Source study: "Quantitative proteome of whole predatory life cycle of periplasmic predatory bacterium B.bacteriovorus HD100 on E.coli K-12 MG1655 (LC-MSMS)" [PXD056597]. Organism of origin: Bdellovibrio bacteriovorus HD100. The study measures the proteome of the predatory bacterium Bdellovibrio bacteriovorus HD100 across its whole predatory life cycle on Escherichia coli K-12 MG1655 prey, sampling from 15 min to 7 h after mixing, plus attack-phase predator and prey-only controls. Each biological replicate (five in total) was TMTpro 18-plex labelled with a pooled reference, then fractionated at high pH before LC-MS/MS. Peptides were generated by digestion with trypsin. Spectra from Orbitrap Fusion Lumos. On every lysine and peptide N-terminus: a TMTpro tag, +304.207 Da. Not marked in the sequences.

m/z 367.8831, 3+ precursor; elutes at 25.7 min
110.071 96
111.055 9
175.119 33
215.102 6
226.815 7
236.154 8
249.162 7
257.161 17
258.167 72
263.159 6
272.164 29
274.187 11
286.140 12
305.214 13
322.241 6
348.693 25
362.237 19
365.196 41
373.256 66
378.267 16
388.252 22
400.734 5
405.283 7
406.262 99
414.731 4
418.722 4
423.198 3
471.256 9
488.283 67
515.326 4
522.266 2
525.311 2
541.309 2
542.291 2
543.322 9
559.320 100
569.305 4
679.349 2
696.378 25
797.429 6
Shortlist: {"THADVVR": "confident"}
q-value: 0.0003
Precursor neutral mass: 1100.627 Da
Assignments:
175.119: y1
274.187: y2
373.256: y3
488.283: y4
559.320: y5
696.378: y6
348.693: y6^2+
406.262: b1
543.322: b2
272.164: b2^2+
365.196: b4^2+
414.731: b5^2+
257.161: y2-17
471.256: y4-17
541.309: y5-18
542.291: y5-17
679.349: y6-17
525.311: b2-18
263.159: b2-18^2+
378.267: a1
515.326: a2
215.102: internal DV
286.140: internal ADV
423.198: internal HADV
110.071: imm. H
305.214: whole tag